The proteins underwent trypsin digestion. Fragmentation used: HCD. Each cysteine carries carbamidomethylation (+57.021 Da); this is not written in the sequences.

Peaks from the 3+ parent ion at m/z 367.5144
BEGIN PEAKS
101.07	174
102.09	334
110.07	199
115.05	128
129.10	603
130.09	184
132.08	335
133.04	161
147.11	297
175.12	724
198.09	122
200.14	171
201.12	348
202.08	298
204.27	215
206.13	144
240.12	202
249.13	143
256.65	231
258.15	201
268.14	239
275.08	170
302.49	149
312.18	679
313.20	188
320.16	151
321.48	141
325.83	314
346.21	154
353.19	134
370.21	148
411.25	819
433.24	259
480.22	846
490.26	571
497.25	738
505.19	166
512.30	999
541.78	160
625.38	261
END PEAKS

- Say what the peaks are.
  * 175.12 = y(1) +R
* 312.18 = y(2) +H
* 411.25 = y(3) +V
* 206.13 = y(3) 2+
* 512.30 = y(4) +T
* 256.65 = y(4) 2+
* 625.38 = y(5) +L
* 313.20 = y(5) 2+
* 370.21 = y(6) 2+ +N
* 275.08 = b(2) +NC
* 110.07 = immonium H
* 133.04 = immonium C(cam)

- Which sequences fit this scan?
  NCSNLTVHR
Match probability: 99%
Other contenders: none

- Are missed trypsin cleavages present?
  No missed cleavages.

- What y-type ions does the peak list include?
  y1, y2, y3, y4, y5 and y6.

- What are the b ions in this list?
  b2.

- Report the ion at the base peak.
  It is y(4) at m/z 512.30: the last 4 residues (TVHR), charge 1+.